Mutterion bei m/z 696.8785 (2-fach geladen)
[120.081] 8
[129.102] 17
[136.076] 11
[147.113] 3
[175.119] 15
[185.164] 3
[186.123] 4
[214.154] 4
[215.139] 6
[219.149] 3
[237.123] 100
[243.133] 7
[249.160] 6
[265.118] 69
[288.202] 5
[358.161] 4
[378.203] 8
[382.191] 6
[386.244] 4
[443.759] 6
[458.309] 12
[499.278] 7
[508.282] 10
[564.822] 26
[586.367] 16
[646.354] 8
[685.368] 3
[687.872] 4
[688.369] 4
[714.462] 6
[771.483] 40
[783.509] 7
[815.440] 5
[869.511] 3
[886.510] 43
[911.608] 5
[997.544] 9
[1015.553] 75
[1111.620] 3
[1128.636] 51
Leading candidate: TYIEDGKQGILR
Confidence in the match: near certain, 99%
Mods: none
Formula: C61H101N17O20
Calculated mass: 1391.7409 Da
Protein: Small ribosomal subunit protein uS8 (rpsH, H9UD83)
Location: 49-60
Peak annotations:
  175.119 y1
  288.202 y2
  458.309 y4
  586.367 y5
  714.462 y6
  771.483 y7
  386.244 y7++
  886.510 y8
  443.759 y8++
  1015.553 y9
  508.282 y9++
  1128.636 y10
  564.822 y10++
  646.354 y11++
  265.118 b2
  378.203 b3
  997.544 y9-H2O
  499.278 y9-H2O++
  1111.620 y10-NH3
  237.123 a2
  687.872 p-H2O++
  688.369 p-NH3++
  186.123 GK internal
  215.139 IE-CO internal
  243.133 IE internal
  358.161 IED internal
  136.076 Y immonium

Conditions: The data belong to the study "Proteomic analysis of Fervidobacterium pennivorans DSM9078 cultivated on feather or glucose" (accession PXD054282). This one is from Fervidobacterium pennivorans DSM 9078. Digestion enzyme: trypsin. What were the spectra measured on? Orbitrap Exploris 480.